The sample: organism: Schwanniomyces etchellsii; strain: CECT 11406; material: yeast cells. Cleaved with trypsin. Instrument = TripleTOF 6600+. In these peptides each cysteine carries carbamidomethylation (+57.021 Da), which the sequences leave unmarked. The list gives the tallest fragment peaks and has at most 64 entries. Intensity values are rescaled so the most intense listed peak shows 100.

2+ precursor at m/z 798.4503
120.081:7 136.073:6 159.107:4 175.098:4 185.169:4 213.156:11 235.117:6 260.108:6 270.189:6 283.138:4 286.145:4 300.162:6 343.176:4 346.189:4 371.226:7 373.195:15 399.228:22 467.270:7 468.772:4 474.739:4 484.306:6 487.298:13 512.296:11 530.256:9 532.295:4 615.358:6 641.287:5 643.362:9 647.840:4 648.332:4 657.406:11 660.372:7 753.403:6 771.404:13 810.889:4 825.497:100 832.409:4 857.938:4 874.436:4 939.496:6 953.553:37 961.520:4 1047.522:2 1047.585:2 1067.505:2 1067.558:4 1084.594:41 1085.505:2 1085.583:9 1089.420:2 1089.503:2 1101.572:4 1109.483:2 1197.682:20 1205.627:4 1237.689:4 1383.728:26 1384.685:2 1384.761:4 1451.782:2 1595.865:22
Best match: IVGELMQPAGIQALR 0.99
Modifications: none
Elemental formula: C70H122N20O20S
Error: -0.3 ppm
Bonds covered: 7 of 14
Observed mass: 1594.886 Da
Stretches of unproven order: I1-V2, G3-E4, P8-A9, G10-I11, Q12-R15
Fragment assignments:
mz,ion
213.156,b2
260.108,internal-MQ
371.226,a4
399.228,b4
468.772,y9-NH3^2
487.298,y4
657.406,y6
753.403,b7-H2O
771.404,b7
825.497,y8
939.496,b9
953.553,y9
1067.558,y10-NH3
1084.594,y10
1197.682,y11
1383.728,y13